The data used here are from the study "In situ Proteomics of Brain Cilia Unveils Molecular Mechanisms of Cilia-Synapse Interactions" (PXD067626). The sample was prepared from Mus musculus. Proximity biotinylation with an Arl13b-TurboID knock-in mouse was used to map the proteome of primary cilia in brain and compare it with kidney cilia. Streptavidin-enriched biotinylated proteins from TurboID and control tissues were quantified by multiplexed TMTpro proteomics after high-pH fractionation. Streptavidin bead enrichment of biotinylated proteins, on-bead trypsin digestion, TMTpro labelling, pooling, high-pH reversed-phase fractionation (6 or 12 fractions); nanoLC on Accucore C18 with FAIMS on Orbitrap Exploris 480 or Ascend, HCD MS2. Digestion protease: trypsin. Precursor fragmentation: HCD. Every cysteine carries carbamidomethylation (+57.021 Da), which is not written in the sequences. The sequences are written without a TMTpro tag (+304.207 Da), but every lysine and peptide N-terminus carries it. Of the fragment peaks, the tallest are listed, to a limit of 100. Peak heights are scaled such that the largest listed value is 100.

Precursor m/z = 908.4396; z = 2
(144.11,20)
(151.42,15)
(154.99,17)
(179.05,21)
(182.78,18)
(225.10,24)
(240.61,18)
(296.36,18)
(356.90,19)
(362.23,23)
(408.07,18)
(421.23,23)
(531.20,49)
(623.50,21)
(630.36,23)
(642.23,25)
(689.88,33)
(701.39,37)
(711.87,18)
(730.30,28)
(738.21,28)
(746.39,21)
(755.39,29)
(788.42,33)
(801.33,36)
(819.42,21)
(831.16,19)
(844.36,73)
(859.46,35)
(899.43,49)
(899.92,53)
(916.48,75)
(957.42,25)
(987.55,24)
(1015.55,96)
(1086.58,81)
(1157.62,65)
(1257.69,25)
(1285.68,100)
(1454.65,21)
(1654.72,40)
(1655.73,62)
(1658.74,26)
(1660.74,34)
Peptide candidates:
1) GPNGASAGVAAQHSQC [99%]
PTMs: only the fixed ones
Elemental formula: C67[13C]7H119N23[15N]2O26S
Theoretical neutral mass: 1814.8654 Da
Precursor error: -0.4 ppm
Explained intensity: 67%
Bond coverage: 13 of 15
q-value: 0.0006
Taxon: Mus musculus
Order not shown by the fragments: P2-G4
Explained peaks: 179.05 y(1), 531.20 y(4), 730.30 y(6), 801.33 y(7), 957.42 y(9), 1454.65 y(15), 362.23 b(1), 630.36 b(4), 701.39 b(5), 788.42 b(6), 859.46 b(7), 916.48 b(8), 1015.55 b(9), 1086.58 b(10), 1157.62 b(11), 1285.68 b(12), 711.87 b(13)(2+), 755.39 b(14)(2+), 819.42 b(15)(2+), 642.23 y(5)-NH3, 746.39 b(14)-H2O(2+), 987.55 a(9), 1257.69 a(12), 899.43 precursor-H2O(2+), 899.92 precursor-NH3(2+), 225.10 HS internal